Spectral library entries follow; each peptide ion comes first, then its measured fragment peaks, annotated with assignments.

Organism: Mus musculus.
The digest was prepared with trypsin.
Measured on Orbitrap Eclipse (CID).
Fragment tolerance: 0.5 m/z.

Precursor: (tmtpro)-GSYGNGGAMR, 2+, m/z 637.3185
1) 440.35 (int. 64)
2) 449.16 (int. 122) "b2"
3) 461.91 (int. 58)
4) 522.31 (int. 85)
5) 551.83 (int. 309)
6) 584.10 (int. 74)
7) 584.93 (int. 118)
8) 587.22 (int. 156)
9) 593.39 (int. 80)
10) 602.07 (int. 185)
11) 605.27 (int. 474) "y6"
12) 610.71 (int. 61)
13) 612.32 (int. 88) "b3"
14) 616.18 (int. 234)
15) 620.40 (int. 67)
16) 621.91 (int. 69)
17) 622.70 (int. 113)
18) 625.76 (int. 178)
19) 628.43 (int. 561) "precursor-H2O²⁺"
20) 694.80 (int. 109)
21) 783.39 (int. 76) "b5"
22) 808.40 (int. 140) "y8-NH3"
23) 825.45 (int. 94) "y8"
24) 869.32 (int. 74) "a7"
25) 875.35 (int. 268)
26) 877.69 (int. 852)
27) 912.35 (int. 103) "y9"
28) 968.51 (int. 131) "b8"
29) 969.44 (int. 71) "b8+i"
30) 1044.52 (int. 213)
31) 1099.54 (int. 190) "b9"
32) 1101.35 (int. 72)
33) 1112.50 (int. 405)
34) 1113.46 (int. 410)
35) 1114.49 (int. 291)
36) 1115.44 (int. 120)
37) 1116.49 (int. 278)
38) 1117.47 (int. 490)
39) 1118.41 (int. 999)
40) 1119.48 (int. 548)
ID confidence: firm, 99%

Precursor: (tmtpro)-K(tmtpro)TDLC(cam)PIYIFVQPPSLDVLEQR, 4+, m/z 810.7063
1) 375.30 (int. 24)
2) 432.32 (int. 24) "y3"
3) 451.62 (int. 34)
4) 479.80 (int. 60)
5) 534.10 (int. 257) "b4²⁺"
6) 571.88 (int. 440)
7) 577.61 (int. 679) "y10²⁺"
8) 614.01 (int. 104) "b5²⁺"
9) 620.92 (int. 443)
10) 632.57 (int. 51)
11) 641.62 (int. 35) "y11²⁺"
12) 644.55 (int. 27)
13) 653.92 (int. 393)
14) 696.44 (int. 54)
15) 719.05 (int. 235) "b7²⁺"
16) 728.88 (int. 89)
17) 756.07 (int. 28)
18) 759.41 (int. 47) "y6"
19) 761.21 (int. 24)
20) 786.74 (int. 55)
21) 789.56 (int. 36)
22) 800.40 (int. 178) "b8²⁺"
23) 801.31 (int. 45)
24) 857.11 (int. 686) "b9²⁺"
25) 861.59 (int. 29)
26) 899.40 (int. 29)
27) 930.73 (int. 405) "b10²⁺"
28) 937.15 (int. 26)
29) 980.16 (int. 245) "b11²⁺"
30) 1030.38 (int. 35)
31) 1043.35 (int. 35)
32) 1044.29 (int. 999) "b12²⁺"
33) 1056.52 (int. 78) "y9"
34) 1057.49 (int. 31) "y9+i"
35) 1153.58 (int. 653) "y10"
36) 1154.58 (int. 235) "y10+i"
37) 1155.57 (int. 31)
38) 1264.54 (int. 27)
39) 1281.57 (int. 67) "y11"
40) 1282.57 (int. 33) "y11+i"
ID confidence: firm, 99%

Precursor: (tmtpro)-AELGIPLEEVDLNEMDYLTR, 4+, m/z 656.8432
1) 276.30 (int. 41) "y2"
2) 338.35 (int. 40)
3) 389.31 (int. 48) "y3"
4) 394.94 (int. 187) "b5²⁺"
5) 443.55 (int. 24)
6) 451.39 (int. 44)
7) 505.22 (int. 30) "b2"
8) 507.60 (int. 30)
9) 520.35 (int. 69)
10) 521.34 (int. 52)
11) 552.26 (int. 55) "y4"
12) 553.16 (int. 34)
13) 555.25 (int. 28)
14) 586.15 (int. 27)
15) 601.23 (int. 45)
16) 607.34 (int. 124)
17) 613.25 (int. 213)
18) 621.36 (int. 54)
19) 635.37 (int. 31) "y10²⁺"
20) 667.32 (int. 80) "y5"
21) 668.28 (int. 45) "y5+i"
22) 675.40 (int. 233) "b4"
23) 676.50 (int. 74) "b4+i"
24) 683.25 (int. 32)
25) 700.55 (int. 33)
26) 783.98 (int. 29)
27) 788.53 (int. 443) "b5"
28) 789.53 (int. 136) "b5+i"
29) 790.42 (int. 25)
30) 796.39 (int. 27)
31) 798.34 (int. 89) "y6"
32) 799.30 (int. 46) "y6+i"
33) 910.41 (int. 97)
34) 911.32 (int. 26)
35) 914.15 (int. 66) "b14²⁺"
36) 919.22 (int. 999) "y15²⁺"
37) 920.37 (int. 31)
38) 927.41 (int. 24) "y7"
39) 1039.38 (int. 53)
40) 1040.33 (int. 35)
ID confidence: firm, 99%